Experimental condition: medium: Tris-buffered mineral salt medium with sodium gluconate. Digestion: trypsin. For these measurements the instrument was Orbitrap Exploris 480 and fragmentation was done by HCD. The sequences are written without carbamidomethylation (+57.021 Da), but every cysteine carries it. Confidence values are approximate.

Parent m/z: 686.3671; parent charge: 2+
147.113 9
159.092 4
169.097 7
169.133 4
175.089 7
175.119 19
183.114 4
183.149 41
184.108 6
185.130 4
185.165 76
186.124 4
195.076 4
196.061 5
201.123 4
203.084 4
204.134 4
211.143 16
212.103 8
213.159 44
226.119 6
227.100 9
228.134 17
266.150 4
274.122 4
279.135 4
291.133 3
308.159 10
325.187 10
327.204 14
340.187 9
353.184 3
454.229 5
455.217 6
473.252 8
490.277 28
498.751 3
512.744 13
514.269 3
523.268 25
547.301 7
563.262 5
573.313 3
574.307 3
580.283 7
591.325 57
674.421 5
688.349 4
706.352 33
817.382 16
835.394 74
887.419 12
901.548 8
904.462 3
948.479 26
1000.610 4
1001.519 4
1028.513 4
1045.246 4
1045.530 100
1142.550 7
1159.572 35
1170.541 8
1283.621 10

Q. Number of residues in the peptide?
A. The peptide is 12 residues long.

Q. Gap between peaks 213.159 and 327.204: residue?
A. A difference of 114.045 is observed; it matches asparagine (N), residue mass 114.043.

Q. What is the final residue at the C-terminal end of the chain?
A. Arginine, symbol R.

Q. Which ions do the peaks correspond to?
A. y1 +R 175.119, y4 +PAF 490.277, y5 +T 591.325, y6 +D 706.352, y7 +E 835.394, y8 +I 948.479, y9 +P 1045.530, y9 2+ 523.268, y10 +N 1159.572, b2 +VI 213.159, b3 +N 327.204, y4-NH3 473.252, y5-H2O 573.313, y7-H2O 817.382, y9-NH3 1028.513, y9-H2O 2+ 514.269, y10-NH3 1142.550, a2 185.165, internal PA 169.097, internal PI-CO 183.149, internal NP-CO 184.108, internal PI 211.143, internal NP 212.103, internal IN 228.134, internal INP 325.187, internal PIE 340.187, internal NPIE 454.229, internal PIED 455.217

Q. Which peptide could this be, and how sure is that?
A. VINPIEDTPAFR
Assignment confidence: 99%

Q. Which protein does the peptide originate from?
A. C-terminal processing peptidase (ctpA, Q1LRU0), residues 115 to 126.

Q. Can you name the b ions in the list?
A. b2 and b3.